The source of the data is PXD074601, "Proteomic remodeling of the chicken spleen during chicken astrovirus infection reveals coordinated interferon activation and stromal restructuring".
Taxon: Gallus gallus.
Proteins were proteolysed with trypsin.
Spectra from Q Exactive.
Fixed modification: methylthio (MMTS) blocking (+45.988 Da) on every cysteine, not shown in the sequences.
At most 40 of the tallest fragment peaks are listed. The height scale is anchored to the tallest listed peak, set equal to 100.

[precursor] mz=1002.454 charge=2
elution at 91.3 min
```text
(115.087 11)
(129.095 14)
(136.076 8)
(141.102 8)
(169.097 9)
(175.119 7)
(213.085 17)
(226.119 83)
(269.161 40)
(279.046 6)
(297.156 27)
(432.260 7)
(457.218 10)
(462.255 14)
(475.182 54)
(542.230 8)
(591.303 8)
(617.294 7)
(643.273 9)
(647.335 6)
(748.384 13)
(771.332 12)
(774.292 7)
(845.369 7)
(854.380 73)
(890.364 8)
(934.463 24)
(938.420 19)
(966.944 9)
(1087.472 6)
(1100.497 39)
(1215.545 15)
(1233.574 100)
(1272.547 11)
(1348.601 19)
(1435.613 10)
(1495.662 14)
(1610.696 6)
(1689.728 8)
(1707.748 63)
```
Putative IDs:
#1 AGPAPDFDPSDWTNEKEK: 99%
Modifications: none; Formula: C88H126N22O32; Calculated monoisotopic mass: 2002.8908 Da; Bonds covered: 10 of 17; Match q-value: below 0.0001; From protein: Glutathione S-transferase 2 (GSTM2, P20136); Residues: 35-52; Observed mass: 2002.893 Da; Order taken from the database: A1-G2, P9-D11, N14-K18
What each peak is: {"141.10": "int PA-CO", "169.10": "int PA", "213.09": "int PD", "226.12": "b3+", "269.16": "a4+", "297.16": "b4+", "475.18": "int PDFD", "617.29": "y10++", "643.27": "int PAPDFD", "647.34": "y5+", "748.38": "y6+", "771.33": "b8+", "845.37": "y14-H2O++", "854.38": "y14++", "934.46": "y7+", "938.42": "y16++", "1233.57": "y10+", "1348.60": "y11+", "1495.66": "y12+", "1610.70": "y13+", "1689.73": "y14-H2O+", "1707.75": "y14+"}